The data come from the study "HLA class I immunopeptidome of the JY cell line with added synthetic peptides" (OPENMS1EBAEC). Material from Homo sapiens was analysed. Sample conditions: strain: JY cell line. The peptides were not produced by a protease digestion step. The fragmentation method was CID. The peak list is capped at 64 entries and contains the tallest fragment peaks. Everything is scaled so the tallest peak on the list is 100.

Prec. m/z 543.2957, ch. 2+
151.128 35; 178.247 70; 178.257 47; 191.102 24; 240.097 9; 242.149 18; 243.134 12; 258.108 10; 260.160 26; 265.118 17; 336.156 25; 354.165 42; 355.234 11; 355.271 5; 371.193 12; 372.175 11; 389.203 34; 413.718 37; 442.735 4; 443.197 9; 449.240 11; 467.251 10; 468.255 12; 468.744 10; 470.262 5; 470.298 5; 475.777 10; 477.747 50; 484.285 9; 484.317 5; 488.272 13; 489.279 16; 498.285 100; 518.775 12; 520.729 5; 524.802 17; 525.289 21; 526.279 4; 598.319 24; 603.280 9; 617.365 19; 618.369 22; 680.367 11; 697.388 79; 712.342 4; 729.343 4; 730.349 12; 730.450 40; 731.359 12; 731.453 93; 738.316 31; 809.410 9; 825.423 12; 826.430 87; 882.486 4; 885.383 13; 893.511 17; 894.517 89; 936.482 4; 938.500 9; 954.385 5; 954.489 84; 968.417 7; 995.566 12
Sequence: QLLDQVEQI
Estimated confidence: highly likely, 95%
Modified residues: none | Backbone bonds with an ion: 7 of 8 | Protein: Transmembrane emp24 domain-containing protein 4 (TMED4, Q7Z7H5) | Residues: 162-170
Interpreted peaks:
151.128 35 ?; 178.247 70 ?; 178.257 47 ?; 191.102 24 ?; 240.097 9 ?; 242.149 18 b2; 243.134 12 y2-NH3; 258.108 10 ?; 260.160 26 y2; 265.118 17 ?; 336.156 25 ?; 354.165 42 ?; 355.234 11 b3; 355.271 5 ?; 371.193 12 y3-H2O; 372.175 11 y3-NH3; 389.203 34 y3; 413.718 37 ?; 442.735 4 ?; 443.197 9 ?; 449.240 11 ?; 467.251 10 ?; 468.255 12 ?; 468.744 10 ?; 470.262 5 b4; 470.298 5 ?; 475.777 10 ?; 477.747 50 ?; 484.285 9 ?; 484.317 5 ?; 488.272 13 y4; 489.279 16 ?; 498.285 100 ?; 518.775 12 ?; 520.729 5 ?; 524.802 17 ?; 525.289 21 ?; 526.279 4 ?; 598.319 24 b5; 603.280 9 ?; 617.365 19 ?; 618.369 22 ?; 680.367 11 b6-NH3; 697.388 79 b6; 712.342 4 ?; 729.343 4 ?; 730.349 12 ?; 730.450 40 ?; 731.359 12 y6; 731.453 93 ?; 738.316 31 ?; 809.410 9 b7-NH3; 825.423 12 ?; 826.430 87 b7; 882.486 4 ?; 885.383 13 ?; 893.511 17 ?; 894.517 89 ?; 936.482 4 b8-H2O; 938.500 9 ?; 954.385 5 ?; 954.489 84 b8; 968.417 7 ?; 995.566 12 ?
Looks chimeric with: KIIDFIYTA (2+, m/z 542.31): 191.102 y2 | 354.165 y3 | 355.271 b3 | 467.251 y4 | 470.298 b4 | 617.365 b5 | 729.343 y6 | 730.450 b6 | 893.511 b7